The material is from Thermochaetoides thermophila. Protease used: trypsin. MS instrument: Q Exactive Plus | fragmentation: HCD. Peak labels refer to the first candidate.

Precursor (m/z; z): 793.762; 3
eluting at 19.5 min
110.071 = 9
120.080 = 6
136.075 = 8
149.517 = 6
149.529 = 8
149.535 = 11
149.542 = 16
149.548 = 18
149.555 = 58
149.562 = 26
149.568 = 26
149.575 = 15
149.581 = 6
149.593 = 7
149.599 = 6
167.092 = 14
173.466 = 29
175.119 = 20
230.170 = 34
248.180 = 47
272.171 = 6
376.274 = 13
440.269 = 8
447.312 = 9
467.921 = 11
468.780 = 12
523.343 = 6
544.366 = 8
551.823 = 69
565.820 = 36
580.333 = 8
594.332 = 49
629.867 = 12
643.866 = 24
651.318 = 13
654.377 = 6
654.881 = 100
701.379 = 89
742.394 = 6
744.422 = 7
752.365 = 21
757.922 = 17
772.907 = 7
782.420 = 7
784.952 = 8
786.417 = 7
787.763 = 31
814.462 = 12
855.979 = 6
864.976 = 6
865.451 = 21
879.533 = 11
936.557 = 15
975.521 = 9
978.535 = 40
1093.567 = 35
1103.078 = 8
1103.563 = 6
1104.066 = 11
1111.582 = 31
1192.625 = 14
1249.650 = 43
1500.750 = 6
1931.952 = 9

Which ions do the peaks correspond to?
y1 = 175.12, y5 = 651.32, y6 = 752.37, y7 = 865.45, y8 = 978.54, y9 = 1093.57, y10 = 1192.63, y11 = 1249.65, y13 = 1500.75, b3 = 879.53, b3(2+) = 440.27, b4 = 936.56, b4(2+) = 468.78, b5(2+) = 565.82, b6(2+) = 594.33, b7(2+) = 643.87, b8(2+) = 701.38, b9(2+) = 757.92, b10(2+) = 814.46, b15(2+) = 1103.08, b11-H2O(2+) = 855.98, p-H2O(3+) = 787.76, immonium H = 110.07, immonium F = 120.08, immonium Y = 136.08, whole tag = 230.17

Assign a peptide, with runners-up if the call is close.
[+229.1629]-K[+229.1629]YEGH[+57.0215]GVDILTFNQSR
Chance of being right: 90%

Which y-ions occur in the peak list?
y1, y5, y6, y7, y8, y9, y10, y11 and y13.

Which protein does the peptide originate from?
UTP--glucose-1-phosphate uridylyltransferase (CTHT_0053750, G0SBJ0, Chaetomium thermophilum), residues 273 to 288.

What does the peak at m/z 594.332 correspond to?
The signal at m/z 594.332 is annotated b6(2+): the first 6 residues (KYEGHG), charge 2+.

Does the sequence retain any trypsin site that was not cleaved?
1, C-terminal to K1.